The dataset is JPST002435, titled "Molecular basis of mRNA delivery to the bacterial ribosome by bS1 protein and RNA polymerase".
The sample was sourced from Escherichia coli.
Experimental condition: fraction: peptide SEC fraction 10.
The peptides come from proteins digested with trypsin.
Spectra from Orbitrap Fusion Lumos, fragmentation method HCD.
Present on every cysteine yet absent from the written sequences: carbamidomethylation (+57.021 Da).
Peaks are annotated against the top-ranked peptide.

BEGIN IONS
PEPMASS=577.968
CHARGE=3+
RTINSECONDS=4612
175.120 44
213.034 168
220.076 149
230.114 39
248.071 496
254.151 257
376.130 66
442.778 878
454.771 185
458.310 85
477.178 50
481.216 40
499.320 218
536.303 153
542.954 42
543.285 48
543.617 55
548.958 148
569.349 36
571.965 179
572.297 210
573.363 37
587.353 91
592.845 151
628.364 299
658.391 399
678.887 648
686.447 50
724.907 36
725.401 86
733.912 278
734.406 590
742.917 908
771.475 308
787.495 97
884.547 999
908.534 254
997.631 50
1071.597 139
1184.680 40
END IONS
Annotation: 175.120 y1, 458.310 y4, 587.353 y5, 658.391 y6, 771.475 y7, 908.534 y8, 454.771 y8²⁺, 1071.597 y9, 536.303 y9²⁺, 1184.680 y10, 592.845 y10²⁺, 628.364 y11²⁺, 678.887 y12²⁺, 742.917 y13²⁺, 548.958 y14³⁺, 248.071 b2, 376.130 b3, 477.178 b4, 481.216 b8²⁺, 733.912 y13-H2O²⁺, 734.406 y13-NH3²⁺, 220.076 a2, 571.965 p-H2O³⁺, 572.297 p-NH3³⁺, 230.114 int(QT)
Shortlist:
  SCQTALYHIAEALVR (99%)
Modifications: only the fixed ones; Molecular formula: C75H122N22O23S; Monoisotopic mass: 1730.8774 Da; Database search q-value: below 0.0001; Protein match: Isoleucine--tRNA ligase (ileS, Q8XA49); Position in protein: 747-761; Observed mass: 1730.882 Da; Residues the ladder does not order: A12-V14